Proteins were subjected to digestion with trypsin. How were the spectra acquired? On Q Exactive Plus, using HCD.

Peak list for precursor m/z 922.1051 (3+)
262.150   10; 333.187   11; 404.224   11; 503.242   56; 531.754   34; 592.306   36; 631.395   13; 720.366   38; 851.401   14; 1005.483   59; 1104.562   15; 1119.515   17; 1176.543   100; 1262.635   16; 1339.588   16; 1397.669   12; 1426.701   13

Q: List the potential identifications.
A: LPIAHVDAASETGYYGGGPGMQSTAASR
Estimated confidence: very high

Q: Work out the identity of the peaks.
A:
262.150,y2
333.187,y3
404.224,y4
503.242,y10 2+
531.754,y11 2+
592.306,y6
631.395,b6
720.366,y7
851.401,y8
1005.483,y10
1104.562,b11
1119.515,y12
1176.543,y13
1262.635,b13
1339.588,y14

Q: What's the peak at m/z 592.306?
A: The m/z 592.306 peak is y6, meaning the last 6 residues (STAASR), charge 1+.

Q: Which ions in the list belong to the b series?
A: b6, b11 and b13.

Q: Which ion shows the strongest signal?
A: Identity of m/z 1176.543: y13 - the last 13 residues (GGGPGMQSTAASR), charge 1+.

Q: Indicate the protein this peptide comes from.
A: DNA 3'-5' helicase (uvrD, A0A0H3C7U0), residues 664 to 691.